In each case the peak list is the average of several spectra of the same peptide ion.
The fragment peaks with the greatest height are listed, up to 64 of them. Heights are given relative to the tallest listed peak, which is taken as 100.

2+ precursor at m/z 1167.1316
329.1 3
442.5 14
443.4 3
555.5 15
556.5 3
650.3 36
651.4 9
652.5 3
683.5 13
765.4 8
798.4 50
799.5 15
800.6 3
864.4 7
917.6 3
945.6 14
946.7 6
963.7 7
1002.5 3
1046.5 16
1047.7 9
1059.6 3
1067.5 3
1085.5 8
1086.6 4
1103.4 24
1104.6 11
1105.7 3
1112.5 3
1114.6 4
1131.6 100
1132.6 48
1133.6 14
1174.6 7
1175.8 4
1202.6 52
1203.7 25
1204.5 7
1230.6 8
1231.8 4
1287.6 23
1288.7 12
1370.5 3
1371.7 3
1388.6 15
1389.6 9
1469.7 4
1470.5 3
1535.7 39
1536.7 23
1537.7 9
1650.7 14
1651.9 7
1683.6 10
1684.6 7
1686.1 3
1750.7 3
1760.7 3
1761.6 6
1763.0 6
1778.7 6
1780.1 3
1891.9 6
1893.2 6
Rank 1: [TMT6plex]-VLLQDFTGVPAVVDLAC[Carbamidomethyl]MR
Match confidence: 99%
Competing matches: none close
PTMs: a TMT 6/10/11-plex tag on the N-terminus and carbamidomethylation on C17
Theoretical neutral mass: 2332.2486 Da
Order taken from the database: P10-A11, L15-R19
Annotation: 329.1 (b1), 442.5 (b2), 443.4 (b2+i), 555.5 (b3), 556.5 (b3+i), 650.3 (y5), 651.4 (y5+i), 683.5 (b4), 765.4 (y6), 798.4 (b5), 799.5 (b5+i), 864.4 (y7), 917.6 (a6), 945.6 (b6), 946.7 (b6+i), 963.7 (y8), 1046.5 (b7), 1047.7 (b7+i), 1085.5 (b8-H2O), 1103.4 (b8), 1104.6 (b8+i), 1114.6 (y10-NH3), 1131.6 (y10), 1132.6 (y10+i), 1174.6 (a9), 1202.6 (b9), 1203.7 (b9+i), 1230.6 (y11), 1231.8 (y11+i), 1287.6 (y12), 1288.7 (y12+i), 1371.7 (y13-NH3), 1388.6 (y13), 1389.6 (y13+i), 1469.7 (b12), 1470.5 (b12+i), 1535.7 (y14), 1536.7 (y14+i), 1650.7 (y15), 1651.9 (y15+i), 1760.7 (y16-H2O), 1778.7 (y16), 1780.1 (b15-NH3), 1891.9 (y17)

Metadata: The origin of the sample is Zea mays. Method used for fragmentation: CID. Fragments were measured at unit resolution, so match them within 0.5 m/z.